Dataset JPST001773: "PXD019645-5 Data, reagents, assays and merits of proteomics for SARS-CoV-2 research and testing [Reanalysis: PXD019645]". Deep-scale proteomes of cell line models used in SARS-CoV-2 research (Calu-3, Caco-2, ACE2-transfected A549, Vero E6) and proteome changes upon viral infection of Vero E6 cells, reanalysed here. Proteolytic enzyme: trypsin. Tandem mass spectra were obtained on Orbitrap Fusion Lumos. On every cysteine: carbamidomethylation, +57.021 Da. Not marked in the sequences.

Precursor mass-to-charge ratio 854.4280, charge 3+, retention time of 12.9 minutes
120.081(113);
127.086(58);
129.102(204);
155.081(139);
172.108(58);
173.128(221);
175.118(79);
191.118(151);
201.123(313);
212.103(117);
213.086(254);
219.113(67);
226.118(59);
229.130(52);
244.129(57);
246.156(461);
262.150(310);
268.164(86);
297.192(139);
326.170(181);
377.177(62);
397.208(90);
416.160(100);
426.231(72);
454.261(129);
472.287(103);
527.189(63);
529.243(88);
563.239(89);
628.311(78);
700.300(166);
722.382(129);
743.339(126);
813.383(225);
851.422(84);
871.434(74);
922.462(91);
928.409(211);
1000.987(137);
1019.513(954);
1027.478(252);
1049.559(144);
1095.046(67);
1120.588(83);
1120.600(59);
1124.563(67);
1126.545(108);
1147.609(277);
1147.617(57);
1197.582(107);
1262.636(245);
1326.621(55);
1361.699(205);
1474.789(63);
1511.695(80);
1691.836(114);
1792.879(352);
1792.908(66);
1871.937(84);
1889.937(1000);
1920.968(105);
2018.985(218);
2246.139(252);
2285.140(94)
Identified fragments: imm F = 120.081 | internal GP-CO = 127.086 | internal GP = 155.081 | y1 = 175.118 | a2 = 191.118 | internal GPG = 212.103 | b2 = 219.113 | y2-NH3 = 229.130 | internal DK = 244.129 | y2 = 246.156 | internal PGL = 268.164 | internal KPA = 297.192 | internal PGLE = 397.208 | internal PTGC = 416.160 | internal KPAE = 426.231 | internal PTGCI = 529.243 | internal PTGCIV = 628.311 | y6 = 722.382 | y7 = 851.422 | y8 = 922.462 | y18-H2O++ = 1000.987 | y9 = 1019.513 | y20++ = 1095.046 | y10 = 1147.609 | y11 = 1262.636 | y12 = 1361.699 | y13 = 1474.789 | y15 = 1691.836 | y16 = 1792.879 | y17-H2O = 1871.937 | y17 = 1889.937 | y18 = 2018.985
Peptide candidates:
- AFGPGLEPTGCIVDKPAEFTIDAR, 99%
Modifications: only the fixed ones; Formula: C114H177N29O36S; Mass error: -0.4 ppm; Matched intensity: 58%; Backbone bonds with an ion: 16 of 23; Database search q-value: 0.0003; Residues whose order the peaks leave open: A1-F2, G3-P4, G5-L6, G10-C11, F19-D22